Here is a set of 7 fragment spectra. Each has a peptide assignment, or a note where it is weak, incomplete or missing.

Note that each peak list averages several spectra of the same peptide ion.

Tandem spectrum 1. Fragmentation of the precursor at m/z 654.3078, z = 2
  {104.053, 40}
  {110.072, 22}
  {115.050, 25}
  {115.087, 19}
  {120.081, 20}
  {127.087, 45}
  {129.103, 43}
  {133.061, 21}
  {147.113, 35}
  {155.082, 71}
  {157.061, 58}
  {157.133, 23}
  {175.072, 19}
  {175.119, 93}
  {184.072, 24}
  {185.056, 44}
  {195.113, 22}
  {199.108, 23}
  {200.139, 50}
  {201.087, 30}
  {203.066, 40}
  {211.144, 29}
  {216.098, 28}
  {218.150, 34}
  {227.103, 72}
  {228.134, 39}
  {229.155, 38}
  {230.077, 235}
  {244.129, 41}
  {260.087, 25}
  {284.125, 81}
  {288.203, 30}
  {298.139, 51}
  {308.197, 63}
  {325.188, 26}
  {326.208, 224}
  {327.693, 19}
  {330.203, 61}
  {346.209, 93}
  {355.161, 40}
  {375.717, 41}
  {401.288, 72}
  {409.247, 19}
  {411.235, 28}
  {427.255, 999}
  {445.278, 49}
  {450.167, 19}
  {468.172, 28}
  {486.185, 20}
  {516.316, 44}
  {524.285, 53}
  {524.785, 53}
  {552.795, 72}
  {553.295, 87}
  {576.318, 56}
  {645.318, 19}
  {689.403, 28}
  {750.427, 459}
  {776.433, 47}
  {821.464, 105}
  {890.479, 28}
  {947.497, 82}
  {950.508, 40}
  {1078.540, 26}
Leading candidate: NN[+0.9840]MGNSLMVGAAK - moderate; alternatively N[+0.9840]NMGNSLMVGAAK - very low
Same sequence; the site is what is uncertain.
Fragment assignments for the first candidate: y1 147.113, y2 218.150, y4 346.209, y5 445.278, y6 576.318, y7 689.403, y8 776.433, y9 890.479, y10 947.497, y11 1078.540, b2 230.077, y1-H2O 129.103, y2-H2O 200.139, immonium M 104.053

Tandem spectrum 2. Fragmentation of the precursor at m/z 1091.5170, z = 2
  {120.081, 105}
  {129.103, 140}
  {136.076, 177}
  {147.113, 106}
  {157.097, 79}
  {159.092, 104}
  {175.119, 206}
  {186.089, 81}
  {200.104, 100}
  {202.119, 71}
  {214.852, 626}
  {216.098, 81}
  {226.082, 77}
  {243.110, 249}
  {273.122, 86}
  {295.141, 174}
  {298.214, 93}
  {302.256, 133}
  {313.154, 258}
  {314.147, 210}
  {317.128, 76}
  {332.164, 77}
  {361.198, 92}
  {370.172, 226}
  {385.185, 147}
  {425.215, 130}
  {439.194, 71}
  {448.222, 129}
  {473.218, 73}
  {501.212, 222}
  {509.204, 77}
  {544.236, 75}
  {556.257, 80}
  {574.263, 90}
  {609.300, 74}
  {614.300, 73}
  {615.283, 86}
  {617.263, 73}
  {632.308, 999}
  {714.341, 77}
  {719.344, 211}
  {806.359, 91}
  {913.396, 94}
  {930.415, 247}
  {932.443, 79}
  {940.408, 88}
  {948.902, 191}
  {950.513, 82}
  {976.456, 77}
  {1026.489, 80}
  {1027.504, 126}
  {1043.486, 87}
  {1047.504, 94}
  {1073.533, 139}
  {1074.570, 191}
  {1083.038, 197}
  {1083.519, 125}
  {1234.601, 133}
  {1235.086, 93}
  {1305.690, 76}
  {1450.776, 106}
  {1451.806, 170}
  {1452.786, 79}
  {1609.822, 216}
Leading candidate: NQAAAM[+15.9949]GGNVIYGISSPSQGML - high
Mods: oxidation on M6
Fragment assignments: y4 448.222, y6 632.308, y7 719.344, y8 806.359, y10 976.456, b2 243.110, b3 314.147, b4 385.185, b10 930.415, b11 1043.486, y6-H2O 614.300, y6-NH3 615.283, y12-H2O 1234.601, b2-NH3 226.082, b5-NH3 439.194, b10-NH3 913.396, b11-NH3 1026.489, SQG internal 273.122, PSQ-H2O internal 295.141, PSQ internal 313.154, QGM internal 317.128, PSQG internal 370.172, PSQGM internal 501.212, immonium Y 136.076

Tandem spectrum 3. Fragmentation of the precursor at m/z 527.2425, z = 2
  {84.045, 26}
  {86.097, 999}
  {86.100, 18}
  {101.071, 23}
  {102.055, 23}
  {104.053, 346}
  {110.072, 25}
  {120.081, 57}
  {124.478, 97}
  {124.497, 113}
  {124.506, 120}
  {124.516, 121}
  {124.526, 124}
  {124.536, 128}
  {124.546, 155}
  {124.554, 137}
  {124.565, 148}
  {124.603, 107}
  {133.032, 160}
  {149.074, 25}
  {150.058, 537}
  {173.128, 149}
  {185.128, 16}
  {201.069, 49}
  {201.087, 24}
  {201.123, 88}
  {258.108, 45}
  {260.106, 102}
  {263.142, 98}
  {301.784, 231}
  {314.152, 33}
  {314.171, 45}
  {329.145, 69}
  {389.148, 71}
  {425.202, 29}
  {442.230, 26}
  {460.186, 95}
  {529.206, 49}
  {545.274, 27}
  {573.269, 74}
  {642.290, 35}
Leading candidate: MQEALMSLM - very high
Mods: none
Fragment assignments: y1 150.058, y2 263.142, b2 260.106, b3 389.148, b4 460.186, b5 573.269, a5 545.274, SL-CO internal 173.128, AL internal 185.128, EA internal 201.087, SL internal 201.123, QE internal 258.108, EAL internal 314.171, QEA internal 329.145, QEAL internal 442.230, immonium E-H2O 84.045, immonium L/I 86.097, immonium Q 101.071, immonium E 102.055, immonium M 104.053

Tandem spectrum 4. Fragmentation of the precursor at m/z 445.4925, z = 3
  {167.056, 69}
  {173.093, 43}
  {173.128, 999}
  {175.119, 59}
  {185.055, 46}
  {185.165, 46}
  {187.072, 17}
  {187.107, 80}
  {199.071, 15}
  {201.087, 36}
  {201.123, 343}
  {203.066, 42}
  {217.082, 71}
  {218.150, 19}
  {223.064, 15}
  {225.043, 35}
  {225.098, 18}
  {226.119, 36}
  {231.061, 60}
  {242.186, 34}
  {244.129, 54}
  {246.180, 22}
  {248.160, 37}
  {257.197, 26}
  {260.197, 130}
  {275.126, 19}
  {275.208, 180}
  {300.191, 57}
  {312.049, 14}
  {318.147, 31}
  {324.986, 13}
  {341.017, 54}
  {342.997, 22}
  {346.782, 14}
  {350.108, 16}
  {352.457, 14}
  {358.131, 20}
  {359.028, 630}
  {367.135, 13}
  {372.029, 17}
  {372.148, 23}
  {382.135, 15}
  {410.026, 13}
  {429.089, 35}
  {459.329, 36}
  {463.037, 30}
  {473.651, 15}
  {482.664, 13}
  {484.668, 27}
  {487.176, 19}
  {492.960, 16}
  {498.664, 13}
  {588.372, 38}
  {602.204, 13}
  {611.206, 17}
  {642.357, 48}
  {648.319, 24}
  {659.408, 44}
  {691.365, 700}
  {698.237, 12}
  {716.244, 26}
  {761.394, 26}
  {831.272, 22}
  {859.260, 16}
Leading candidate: NDHHDGGDDHES - high
Mods: none
Fragment assignments: y3 372.148, y4 487.176, y5 602.204, y7 716.244, y8 831.272, y9²⁺ 484.668, b3 367.135, y2-H2O 217.082, y7-H2O 698.237, b3-NH3 350.108, b7-H2O²⁺ 358.131, b9-NH3²⁺ 473.651

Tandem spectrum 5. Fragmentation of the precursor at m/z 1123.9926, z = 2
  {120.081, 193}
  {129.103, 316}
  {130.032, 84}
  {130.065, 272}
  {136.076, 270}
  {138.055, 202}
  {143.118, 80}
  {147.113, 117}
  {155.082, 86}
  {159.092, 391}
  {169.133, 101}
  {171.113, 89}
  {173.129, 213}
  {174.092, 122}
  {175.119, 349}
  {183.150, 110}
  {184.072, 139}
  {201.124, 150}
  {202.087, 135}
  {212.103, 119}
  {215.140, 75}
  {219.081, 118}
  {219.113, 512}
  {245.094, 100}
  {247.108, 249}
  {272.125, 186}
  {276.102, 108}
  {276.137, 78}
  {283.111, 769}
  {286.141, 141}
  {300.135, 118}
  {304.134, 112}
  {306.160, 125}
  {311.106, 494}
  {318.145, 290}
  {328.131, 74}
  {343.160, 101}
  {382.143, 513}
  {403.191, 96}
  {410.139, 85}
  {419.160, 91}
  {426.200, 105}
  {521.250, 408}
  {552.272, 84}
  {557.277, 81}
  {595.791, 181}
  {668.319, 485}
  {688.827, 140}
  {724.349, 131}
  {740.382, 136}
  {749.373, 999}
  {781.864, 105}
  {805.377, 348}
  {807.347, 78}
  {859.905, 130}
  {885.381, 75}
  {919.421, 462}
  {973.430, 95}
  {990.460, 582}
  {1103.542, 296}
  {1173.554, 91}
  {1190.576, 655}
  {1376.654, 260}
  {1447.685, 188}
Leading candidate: M[+15.9949]YAM[+15.9949]GVDAWSLANHFSQMR - very high
Mods: oxidation on M1 and oxidation on M4
Fragment assignments: y1 175.119, y2 306.160, y4 521.250, y5 668.319, y6 805.377, y7 919.421, y8 990.460, y9 1103.542, y9²⁺ 552.272, y10 1190.576, y10²⁺ 595.791, y11 1376.654, y11²⁺ 688.827, y12 1447.685, y12²⁺ 724.349, y13²⁺ 781.864, y15²⁺ 859.905, b2 311.106, b3 382.143, y8-NH3 973.430, y10-NH3 1173.554, b2-CH4SO 247.108, b3-CH4SO 318.145, a2 283.111, SL-CO internal 173.129, SL internal 201.124, AM[+15.9949] internal 219.081, GVD internal 272.125, AM[+15.9949]G internal 276.102, VDA internal 286.141, M[+15.9949]GV internal 304.134, GVDA internal 343.160, M[+15.9949]GVD internal 419.160, immonium F 120.081, immonium Y 136.076, immonium W 159.092

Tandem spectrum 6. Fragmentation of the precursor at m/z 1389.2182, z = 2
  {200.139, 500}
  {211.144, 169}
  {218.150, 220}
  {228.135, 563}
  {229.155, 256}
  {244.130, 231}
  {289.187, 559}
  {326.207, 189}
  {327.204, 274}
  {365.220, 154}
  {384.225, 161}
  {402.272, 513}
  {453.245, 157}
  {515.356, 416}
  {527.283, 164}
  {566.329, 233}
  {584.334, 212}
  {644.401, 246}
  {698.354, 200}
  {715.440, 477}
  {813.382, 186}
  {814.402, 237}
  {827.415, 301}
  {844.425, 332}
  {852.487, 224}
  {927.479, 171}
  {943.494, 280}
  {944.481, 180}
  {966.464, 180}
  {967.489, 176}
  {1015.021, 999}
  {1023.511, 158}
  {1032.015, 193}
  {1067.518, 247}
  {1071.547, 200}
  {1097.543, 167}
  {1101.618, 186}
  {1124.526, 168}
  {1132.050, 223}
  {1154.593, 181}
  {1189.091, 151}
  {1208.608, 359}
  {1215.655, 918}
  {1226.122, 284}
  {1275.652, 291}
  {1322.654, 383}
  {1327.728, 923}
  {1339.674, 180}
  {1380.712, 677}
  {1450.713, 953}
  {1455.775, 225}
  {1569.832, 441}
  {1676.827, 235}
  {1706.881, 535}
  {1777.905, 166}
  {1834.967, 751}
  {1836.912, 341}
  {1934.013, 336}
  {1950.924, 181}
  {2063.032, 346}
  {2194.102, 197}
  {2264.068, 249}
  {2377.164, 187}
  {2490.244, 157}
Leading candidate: NIVGSLMEVGAHNQPESWIAELLAAK - very high
Mods: none
Fragment assignments: y2 218.150, y3 289.187, y4 402.272, y5 515.356, y6 644.401, y7 715.440, y10 1101.618, y12 1327.728, y13 1455.775, y14 1569.832, y15 1706.881, y16 1777.905, y17 1834.967, y18 1934.013, y20 2194.102, y20²⁺ 1097.543, y23²⁺ 1226.122, y24²⁺ 1275.652, b2 228.135, b3 327.204, b4 384.225, b6 584.334, b8 844.425, b9 943.494, b11 1071.547, b12 1208.608, b13 1322.654, b14 1450.713, b16 1676.827, b19 2063.032, b19²⁺ 1032.015, b20²⁺ 1067.518, b21²⁺ 1132.050, y22-NH3 2377.164, y22-NH3²⁺ 1189.091, b5-H2O 453.245, b6-H2O 566.329, b7-NH3 698.354, b8-NH3 827.415, b18-H2O²⁺ 966.464, b19-NH3²⁺ 1023.511, a2 200.139, prec-NH3²⁺ 1380.712, VGS internal 244.130

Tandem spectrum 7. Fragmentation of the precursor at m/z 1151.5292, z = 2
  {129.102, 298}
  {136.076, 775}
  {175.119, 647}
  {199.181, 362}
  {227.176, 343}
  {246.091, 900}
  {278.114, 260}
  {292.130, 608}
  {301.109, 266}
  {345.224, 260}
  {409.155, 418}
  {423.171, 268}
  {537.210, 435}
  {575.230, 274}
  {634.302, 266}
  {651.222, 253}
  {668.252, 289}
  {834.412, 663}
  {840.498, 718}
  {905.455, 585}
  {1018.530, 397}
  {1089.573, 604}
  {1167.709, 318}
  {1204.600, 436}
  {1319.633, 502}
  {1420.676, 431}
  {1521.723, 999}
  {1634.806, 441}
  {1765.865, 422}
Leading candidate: MNYQMITTDDALASLC[+57.0215]EAVR - very high
Mods: carbamidomethylation on C16
Fragment assignments: y1 175.119, y3 345.224, y5 634.302, y7 834.412, y8 905.455, y9 1018.530, y10 1089.573, y11 1204.600, y12 1319.633, y13 1420.676, y14 1521.723, y15 1634.806, y16 1765.865, b2 246.091, b3 409.155, b4 537.210, b5 668.252, b5-NH3 651.222, NY internal 278.114, YQ internal 292.130, YQM internal 423.171, immonium Y 136.076

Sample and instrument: The analysed material came from Escherichia coli. Fragmentation technique: HCD.